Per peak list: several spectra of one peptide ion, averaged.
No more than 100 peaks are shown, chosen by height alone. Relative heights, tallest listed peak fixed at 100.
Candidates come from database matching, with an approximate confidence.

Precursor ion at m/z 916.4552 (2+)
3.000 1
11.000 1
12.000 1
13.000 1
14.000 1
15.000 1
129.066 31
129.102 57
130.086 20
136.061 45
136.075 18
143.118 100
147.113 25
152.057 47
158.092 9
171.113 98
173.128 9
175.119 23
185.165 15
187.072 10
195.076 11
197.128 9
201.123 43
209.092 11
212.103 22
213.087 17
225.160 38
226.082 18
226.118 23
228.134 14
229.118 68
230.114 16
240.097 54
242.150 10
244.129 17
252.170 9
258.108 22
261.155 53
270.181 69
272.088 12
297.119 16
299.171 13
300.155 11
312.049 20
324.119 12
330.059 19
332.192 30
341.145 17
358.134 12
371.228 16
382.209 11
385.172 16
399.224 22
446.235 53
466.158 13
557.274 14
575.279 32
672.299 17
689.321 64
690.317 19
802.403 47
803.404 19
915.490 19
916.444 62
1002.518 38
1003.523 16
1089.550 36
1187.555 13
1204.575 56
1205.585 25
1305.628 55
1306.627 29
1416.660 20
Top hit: GLVEQTN[Deamidated]SSLLNENANK
Conf.: 99%
Mods: deamidation on N7
Calculated mass: 1830.8959 Da
Share of listed intensity explained: 72%
Backbone bonds with an ion: 14 of 16
Order not shown by the fragments: G1-L2, S9-L10
Marked peaks:
y1-H2O: 129.102
y1-NH3: 130.086
a2: 143.118
y1: 147.113
b2: 171.113
internal SL-CO: 173.128
internal SL: 201.123
internal QT-H2O: 212.103
internal LN: 228.134
internal VE: 229.118
internal QT: 230.114
internal EQ-H2O: 240.097
y2-NH3: 244.129
b3-H2O: 252.170
internal EQ: 258.108
y2: 261.155
b3: 270.181
y3: 332.192
internal NEN: 358.134
a4: 371.228
b4: 399.224
y4: 446.235
y5: 575.279
y6-NH3: 672.299
y6: 689.321
y6+i: 690.317
y7: 802.403
y7+i: 803.404
precursor²⁺: 916.444
y9: 1002.518
y9+i: 1003.523
y10: 1089.550
y11-NH3: 1187.555
y11: 1204.575
y11+i: 1205.585
y12: 1305.628
y12+i: 1306.627
y13-NH3: 1416.660

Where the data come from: The origin of the sample is Escherichia coli. The peptide ions were fragmented by HCD.